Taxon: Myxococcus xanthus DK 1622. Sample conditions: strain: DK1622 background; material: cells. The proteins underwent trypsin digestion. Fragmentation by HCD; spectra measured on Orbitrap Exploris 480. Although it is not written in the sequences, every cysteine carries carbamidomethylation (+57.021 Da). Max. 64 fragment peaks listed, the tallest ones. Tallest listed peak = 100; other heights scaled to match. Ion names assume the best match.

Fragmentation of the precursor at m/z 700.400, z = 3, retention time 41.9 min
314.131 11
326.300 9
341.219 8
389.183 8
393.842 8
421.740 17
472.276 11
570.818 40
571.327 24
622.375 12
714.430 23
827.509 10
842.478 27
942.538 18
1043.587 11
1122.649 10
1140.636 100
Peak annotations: 714.430 y6, 827.509 y7 +I, 942.538 y8 +D, 1043.587 y9 +T, 1140.636 y10 +P, 570.818 y10++, 341.219 b3 +QVL, 842.478 b8-H2O
Putative peptide: QVLLFSATVPTDIQNLIAR
Probability: 90%
Modifications: none | Monoisotopic mass: 2098.1786 Da | Matched intensity: 68% | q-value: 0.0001 | Protein: ATP-dependent helicase, DEAD/DEAH-box family (dedA, Q1D015) | Measured neutral mass: 2098.178 Da | Stretches of unproven order: Q1-L3, L4-V9, Q14-R19